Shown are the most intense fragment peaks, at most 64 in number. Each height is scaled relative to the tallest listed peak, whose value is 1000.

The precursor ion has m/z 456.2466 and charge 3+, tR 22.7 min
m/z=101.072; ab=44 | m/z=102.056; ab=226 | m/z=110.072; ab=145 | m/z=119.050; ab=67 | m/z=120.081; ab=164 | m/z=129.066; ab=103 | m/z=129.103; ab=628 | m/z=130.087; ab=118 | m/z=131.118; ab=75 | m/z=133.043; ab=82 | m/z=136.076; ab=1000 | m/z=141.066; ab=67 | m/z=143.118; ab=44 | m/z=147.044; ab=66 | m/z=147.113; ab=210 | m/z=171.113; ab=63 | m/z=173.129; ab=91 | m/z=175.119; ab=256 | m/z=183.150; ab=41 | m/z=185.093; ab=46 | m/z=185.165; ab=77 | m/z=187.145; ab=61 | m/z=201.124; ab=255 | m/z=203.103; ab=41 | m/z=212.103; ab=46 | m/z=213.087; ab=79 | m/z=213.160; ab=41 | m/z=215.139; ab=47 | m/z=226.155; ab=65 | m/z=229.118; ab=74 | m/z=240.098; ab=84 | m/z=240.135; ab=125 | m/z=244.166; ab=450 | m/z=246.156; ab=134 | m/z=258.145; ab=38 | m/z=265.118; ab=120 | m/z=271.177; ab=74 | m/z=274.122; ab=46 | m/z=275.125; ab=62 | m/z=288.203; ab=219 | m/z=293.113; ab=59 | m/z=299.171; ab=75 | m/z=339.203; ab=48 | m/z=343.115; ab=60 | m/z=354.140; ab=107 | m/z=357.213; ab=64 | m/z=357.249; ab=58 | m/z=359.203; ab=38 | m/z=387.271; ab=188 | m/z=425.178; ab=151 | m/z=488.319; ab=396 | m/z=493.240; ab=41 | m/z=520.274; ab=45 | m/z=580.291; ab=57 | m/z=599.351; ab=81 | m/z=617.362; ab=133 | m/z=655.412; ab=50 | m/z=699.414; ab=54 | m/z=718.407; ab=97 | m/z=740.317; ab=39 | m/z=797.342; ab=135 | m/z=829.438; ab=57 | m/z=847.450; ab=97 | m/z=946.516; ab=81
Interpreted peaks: y1 +R (175.119); y2 +I (288.203); y3 +V (387.271); y4 +T (488.319); y5 +E (617.362); y6 +T (718.407); y7 +E (847.450); y8 +V (946.516); b2 +YE (293.113); b4 +KV (520.274); y2-NH3 (271.177); y5-H2O (599.351); y7-H2O (829.438); a2 (265.118); int. EKV-H2O (339.203); int. EKV (357.213); imm(E) (102.056); imm(Y) (136.076)
Best match: YEKVETETVIR, probability 0.99
Mods: none
Formula: C60H99N15O21
Precursor mass error: +2.9 ppm
Share of listed intensity explained: 41%
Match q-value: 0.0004
Order not shown by the fragments: Y1-E2

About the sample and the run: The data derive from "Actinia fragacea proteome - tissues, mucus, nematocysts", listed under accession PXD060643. Organism(s): Actinia fragacea. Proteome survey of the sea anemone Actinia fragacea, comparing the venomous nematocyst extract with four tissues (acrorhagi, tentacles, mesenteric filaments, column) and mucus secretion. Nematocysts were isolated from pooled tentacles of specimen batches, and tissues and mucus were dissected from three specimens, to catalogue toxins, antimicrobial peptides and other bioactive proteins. Recorded for this sample: extract: SDT buffer protein extract, trypsin digest. Digest: trypsin. The mass spectrometer used was Q Exactive HF, with HCD as the fragmentation method.